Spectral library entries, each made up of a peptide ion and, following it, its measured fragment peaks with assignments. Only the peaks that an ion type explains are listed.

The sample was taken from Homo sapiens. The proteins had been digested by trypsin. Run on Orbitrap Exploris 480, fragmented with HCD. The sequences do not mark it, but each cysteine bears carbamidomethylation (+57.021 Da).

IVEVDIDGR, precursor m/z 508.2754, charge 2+
175.117	21	y1+
185.163	85	a2+
213.158	40	b2+
232.138	28	y2+
342.201	11	b3+
347.164	10	y3+
460.247	13	y4+
575.274	24	y5+
674.343	28	y6+
785.365	7	y7-H2O+
803.382	100	y7+
ID confidence: almost certain, 99%